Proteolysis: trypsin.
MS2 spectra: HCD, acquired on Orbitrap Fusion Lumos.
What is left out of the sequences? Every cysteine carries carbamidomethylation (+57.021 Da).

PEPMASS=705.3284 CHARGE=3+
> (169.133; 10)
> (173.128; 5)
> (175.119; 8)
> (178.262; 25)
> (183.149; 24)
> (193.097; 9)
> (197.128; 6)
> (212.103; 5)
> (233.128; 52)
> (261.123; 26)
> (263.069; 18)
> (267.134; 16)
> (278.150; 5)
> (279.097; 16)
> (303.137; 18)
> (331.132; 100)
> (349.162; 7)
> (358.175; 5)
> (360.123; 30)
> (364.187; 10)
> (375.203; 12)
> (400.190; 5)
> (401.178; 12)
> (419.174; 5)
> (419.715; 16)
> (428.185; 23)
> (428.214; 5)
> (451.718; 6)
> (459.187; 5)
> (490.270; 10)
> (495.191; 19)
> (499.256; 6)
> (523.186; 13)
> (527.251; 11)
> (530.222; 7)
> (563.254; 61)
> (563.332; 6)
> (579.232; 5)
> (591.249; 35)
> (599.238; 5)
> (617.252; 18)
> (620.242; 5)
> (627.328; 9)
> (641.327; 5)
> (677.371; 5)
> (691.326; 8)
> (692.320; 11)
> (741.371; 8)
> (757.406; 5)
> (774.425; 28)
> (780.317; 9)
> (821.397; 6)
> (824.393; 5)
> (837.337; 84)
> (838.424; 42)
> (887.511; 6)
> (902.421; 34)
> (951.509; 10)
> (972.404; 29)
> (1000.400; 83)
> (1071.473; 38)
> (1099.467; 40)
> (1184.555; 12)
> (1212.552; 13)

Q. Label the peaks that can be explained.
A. [(691.326, "y5+"), (902.421, "y7+"), (451.718, "y7++"), (401.178, "b3+"), (530.222, "b4+"), (617.252, "b5+"), (780.317, "b6+"), (837.337, "b7+"), (419.174, "b7++"), (1000.400, "b8+"), (1099.467, "b9+"), (1212.552, "b10+"), (490.270, "y4-CH4SO+"), (627.328, "y5-CH4SO+"), (741.371, "y6-CH4SO+"), (838.424, "y7-CH4SO+"), (419.715, "y7-CH4SO++"), (951.509, "y8-CH4SO+"), (599.238, "b5-H2O+"), (972.404, "a8+"), (1071.473, "a9+"), (1184.555, "a10+"), (349.162, "internal-PNH")]

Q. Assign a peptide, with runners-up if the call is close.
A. REDESYGYVLPNHM[Oxidation]M[Oxidation]LK (0.99)

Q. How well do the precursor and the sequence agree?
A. The error is +1.2 ppm, given a calculated m/z of 705.3276.